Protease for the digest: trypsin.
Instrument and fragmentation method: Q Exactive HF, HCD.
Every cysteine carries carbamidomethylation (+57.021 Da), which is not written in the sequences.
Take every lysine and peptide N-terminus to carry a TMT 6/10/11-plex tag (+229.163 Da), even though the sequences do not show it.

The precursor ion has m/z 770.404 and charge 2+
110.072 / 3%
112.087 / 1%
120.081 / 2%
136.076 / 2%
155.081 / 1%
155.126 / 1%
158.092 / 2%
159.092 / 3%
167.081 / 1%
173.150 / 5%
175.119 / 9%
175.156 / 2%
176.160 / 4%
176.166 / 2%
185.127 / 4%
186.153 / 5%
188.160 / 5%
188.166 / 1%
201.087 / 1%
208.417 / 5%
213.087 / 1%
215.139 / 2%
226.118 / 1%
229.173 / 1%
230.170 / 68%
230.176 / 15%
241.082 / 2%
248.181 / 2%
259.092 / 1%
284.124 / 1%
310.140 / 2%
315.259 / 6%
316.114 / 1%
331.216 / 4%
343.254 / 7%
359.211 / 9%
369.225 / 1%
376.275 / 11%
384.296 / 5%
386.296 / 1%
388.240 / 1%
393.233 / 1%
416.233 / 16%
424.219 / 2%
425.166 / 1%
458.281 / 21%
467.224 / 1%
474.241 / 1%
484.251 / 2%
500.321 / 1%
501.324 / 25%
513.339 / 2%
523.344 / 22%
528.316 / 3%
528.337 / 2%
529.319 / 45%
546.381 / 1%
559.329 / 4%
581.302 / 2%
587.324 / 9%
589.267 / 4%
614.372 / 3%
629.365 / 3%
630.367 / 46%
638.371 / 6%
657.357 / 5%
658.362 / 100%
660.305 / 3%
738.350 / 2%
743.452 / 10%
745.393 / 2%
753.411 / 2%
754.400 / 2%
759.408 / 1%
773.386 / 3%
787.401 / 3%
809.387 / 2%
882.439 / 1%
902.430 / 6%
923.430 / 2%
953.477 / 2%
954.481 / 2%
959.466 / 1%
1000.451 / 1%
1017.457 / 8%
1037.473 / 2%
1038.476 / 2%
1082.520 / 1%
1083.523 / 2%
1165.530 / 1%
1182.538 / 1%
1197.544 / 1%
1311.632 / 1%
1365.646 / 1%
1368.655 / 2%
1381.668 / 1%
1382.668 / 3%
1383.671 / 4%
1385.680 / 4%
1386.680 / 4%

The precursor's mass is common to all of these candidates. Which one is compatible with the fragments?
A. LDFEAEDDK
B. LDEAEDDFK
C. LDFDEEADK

Which one? B, LDEAEDDFK. b and y ions that find a matching peak: 5 for A, 14 for B and 5 for C.

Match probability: 99%
Marked peaks:
120.081 imm F
230.170 cleaved tag
315.259 a_1
316.114 internal DEA
343.254 b_1
376.275 y_1
458.281 b_2
523.344 y_2
559.329 a_3
587.324 b_3
630.367 a_4
638.371 y_3
658.362 b_4
759.408 a_5
787.401 b_5
882.439 y_5
902.430 b_6
953.477 y_6
954.481 y_6 isotope
1017.457 b_7
1082.520 y_7
1197.544 y_8
Likely co-fragmented peptide: EDDALWPPPDR, 2+, precursor 770.39. Ions: y_1 175.119, b_2 474.241, y_4 484.251, y_5 581.302, b_3 589.267, b_4 660.305, b_5 773.386, b_6 959.466, b_10 1365.646